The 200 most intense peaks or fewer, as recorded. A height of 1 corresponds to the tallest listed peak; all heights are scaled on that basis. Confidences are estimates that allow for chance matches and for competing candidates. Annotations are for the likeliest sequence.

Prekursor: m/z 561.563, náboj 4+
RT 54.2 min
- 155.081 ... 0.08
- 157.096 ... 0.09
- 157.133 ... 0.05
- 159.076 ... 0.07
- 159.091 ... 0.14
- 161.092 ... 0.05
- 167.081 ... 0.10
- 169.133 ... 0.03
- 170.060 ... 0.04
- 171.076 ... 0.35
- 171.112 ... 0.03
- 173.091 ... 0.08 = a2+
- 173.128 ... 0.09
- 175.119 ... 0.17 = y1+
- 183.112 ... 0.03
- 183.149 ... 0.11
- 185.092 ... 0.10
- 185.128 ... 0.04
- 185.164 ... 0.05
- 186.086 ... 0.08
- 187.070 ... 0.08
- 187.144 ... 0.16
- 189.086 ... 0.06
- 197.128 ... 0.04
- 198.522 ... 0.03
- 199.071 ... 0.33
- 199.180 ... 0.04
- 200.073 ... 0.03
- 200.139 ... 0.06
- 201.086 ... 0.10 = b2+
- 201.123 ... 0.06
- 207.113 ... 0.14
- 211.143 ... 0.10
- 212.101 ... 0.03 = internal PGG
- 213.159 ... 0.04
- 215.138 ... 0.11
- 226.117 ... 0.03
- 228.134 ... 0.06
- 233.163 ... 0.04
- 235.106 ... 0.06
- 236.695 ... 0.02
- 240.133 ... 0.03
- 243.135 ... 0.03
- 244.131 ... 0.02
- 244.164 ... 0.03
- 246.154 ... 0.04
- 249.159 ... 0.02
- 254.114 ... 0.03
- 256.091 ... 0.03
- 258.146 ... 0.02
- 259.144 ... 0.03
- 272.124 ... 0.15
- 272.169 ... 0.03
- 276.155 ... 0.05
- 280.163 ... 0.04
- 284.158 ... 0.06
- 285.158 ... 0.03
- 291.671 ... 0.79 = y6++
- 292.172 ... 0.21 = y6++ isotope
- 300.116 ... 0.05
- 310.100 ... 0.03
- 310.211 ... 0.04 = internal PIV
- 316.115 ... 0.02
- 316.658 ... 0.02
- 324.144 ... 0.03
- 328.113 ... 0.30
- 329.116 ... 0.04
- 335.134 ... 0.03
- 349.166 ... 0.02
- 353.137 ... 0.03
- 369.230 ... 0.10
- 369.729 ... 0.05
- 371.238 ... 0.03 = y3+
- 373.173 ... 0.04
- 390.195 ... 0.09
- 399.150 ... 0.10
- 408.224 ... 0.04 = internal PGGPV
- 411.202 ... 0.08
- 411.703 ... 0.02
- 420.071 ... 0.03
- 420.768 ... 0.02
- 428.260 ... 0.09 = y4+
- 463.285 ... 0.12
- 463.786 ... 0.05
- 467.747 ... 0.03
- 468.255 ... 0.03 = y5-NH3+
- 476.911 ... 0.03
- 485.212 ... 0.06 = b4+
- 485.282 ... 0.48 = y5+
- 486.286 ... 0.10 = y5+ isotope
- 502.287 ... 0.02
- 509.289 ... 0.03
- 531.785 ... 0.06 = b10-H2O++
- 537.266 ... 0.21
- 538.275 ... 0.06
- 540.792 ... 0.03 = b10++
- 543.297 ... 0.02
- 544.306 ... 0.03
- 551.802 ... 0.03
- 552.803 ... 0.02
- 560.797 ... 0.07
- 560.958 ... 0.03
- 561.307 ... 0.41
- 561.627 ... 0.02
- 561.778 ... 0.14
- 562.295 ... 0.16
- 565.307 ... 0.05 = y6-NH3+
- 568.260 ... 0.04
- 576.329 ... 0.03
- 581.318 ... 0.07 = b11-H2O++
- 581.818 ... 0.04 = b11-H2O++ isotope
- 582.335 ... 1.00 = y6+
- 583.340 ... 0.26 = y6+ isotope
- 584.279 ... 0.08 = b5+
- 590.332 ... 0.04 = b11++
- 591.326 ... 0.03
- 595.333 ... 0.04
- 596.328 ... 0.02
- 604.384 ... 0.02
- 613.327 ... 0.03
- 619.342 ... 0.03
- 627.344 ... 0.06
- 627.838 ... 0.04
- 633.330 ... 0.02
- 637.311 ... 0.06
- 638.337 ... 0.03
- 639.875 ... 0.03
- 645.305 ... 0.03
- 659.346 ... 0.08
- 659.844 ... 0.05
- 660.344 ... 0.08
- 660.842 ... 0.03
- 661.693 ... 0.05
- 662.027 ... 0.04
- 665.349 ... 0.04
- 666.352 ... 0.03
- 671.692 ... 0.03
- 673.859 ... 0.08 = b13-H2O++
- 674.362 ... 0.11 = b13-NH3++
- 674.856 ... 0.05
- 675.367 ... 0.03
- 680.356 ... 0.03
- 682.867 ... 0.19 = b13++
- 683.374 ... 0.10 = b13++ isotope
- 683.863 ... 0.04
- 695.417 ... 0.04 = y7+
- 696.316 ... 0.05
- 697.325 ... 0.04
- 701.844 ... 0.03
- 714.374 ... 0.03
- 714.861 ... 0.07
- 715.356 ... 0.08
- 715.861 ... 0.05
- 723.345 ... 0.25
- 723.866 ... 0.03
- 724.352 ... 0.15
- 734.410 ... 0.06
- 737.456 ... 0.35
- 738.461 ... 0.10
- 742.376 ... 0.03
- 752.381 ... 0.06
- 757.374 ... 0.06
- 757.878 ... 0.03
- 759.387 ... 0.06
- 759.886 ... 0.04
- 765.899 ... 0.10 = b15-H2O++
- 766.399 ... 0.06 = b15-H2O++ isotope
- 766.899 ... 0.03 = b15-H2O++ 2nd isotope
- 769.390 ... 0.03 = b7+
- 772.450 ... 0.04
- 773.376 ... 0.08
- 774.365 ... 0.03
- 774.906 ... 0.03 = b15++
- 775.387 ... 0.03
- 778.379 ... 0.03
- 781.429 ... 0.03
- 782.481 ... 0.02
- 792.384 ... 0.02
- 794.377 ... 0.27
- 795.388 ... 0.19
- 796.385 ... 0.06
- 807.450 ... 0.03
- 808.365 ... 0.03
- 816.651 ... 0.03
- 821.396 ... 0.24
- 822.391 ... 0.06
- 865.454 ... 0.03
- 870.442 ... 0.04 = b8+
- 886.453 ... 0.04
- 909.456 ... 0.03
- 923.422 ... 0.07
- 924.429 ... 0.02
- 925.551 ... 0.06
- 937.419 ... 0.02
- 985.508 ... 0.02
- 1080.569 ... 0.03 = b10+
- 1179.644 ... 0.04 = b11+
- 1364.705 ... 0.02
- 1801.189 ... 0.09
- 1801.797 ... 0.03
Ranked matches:
* EAFHVGKTPIVGQPSIPGGPVR [99%]
Mods: none
Share of listed intensity explained: 31%
Cleavages seen: 14 of 21
Species: Bos taurus
Order not shown by the fragments: E1-A2, F3-H4, G6-K7, P9-I10, G12-Q13, P14-S15, P20-V21

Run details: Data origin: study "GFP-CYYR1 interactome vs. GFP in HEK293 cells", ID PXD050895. Sample organism: Homo sapiens. Sample conditions: strain: HEK293; material: cell lysate; extract: GFP-Trap affinity pull-down. Digested with trypsin. Recorded with HCD fragmentation (instrument: Q Exactive HF-X).